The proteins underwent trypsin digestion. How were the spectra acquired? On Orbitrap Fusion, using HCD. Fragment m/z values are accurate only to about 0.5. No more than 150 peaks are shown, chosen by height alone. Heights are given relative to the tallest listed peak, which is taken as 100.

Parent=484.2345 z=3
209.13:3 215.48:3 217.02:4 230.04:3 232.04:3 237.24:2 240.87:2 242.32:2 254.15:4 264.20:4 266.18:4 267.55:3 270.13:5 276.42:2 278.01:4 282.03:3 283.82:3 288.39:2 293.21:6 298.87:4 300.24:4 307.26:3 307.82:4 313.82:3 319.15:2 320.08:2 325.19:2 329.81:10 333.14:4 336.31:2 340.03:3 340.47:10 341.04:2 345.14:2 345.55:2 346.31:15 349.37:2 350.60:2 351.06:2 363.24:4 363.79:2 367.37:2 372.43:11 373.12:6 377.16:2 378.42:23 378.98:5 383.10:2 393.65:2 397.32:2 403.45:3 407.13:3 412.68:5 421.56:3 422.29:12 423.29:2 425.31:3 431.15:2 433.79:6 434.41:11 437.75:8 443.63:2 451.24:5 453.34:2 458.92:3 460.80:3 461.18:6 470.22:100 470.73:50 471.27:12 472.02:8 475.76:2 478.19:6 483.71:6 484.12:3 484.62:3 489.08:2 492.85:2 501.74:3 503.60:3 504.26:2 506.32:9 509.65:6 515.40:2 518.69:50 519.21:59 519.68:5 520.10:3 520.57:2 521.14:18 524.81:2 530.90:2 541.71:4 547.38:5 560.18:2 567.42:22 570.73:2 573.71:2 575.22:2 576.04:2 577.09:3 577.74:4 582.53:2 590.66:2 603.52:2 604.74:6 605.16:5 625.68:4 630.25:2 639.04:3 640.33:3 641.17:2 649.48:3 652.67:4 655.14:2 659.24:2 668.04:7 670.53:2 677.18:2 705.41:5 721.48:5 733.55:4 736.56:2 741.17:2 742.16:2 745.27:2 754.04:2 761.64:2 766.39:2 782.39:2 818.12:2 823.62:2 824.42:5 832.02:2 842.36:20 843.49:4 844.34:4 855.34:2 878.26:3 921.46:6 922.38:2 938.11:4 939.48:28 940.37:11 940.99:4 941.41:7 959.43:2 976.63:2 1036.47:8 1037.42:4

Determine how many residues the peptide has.
14 residues long.

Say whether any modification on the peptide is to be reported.
Modifications to report: none.

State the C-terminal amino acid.
The residue is arginine (R).

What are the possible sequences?
ESTPPPPSHSATSR, 99%

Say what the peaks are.
b2 217.02
y6++ 329.81
y10+++ or y3-NH3 346.31
y3 363.24
y4 434.41
y9++ 470.22
y10++ 519.21
y5 521.14
y11++ 567.42
y7 745.27
y8 842.36
y8 M+1 843.49
y9 939.48
y9 M+1 940.37
y10 1036.47
y10 M+1 1037.42

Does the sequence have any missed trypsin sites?
None present.

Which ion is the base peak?
m/z 470.22, ion y9++, the last 9 residues (PPSHSATSR), charge 2+.

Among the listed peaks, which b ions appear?
b2.

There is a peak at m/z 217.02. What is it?
The m/z 217.02 peak is b2, meaning the first 2 residues (ES), charge 1+.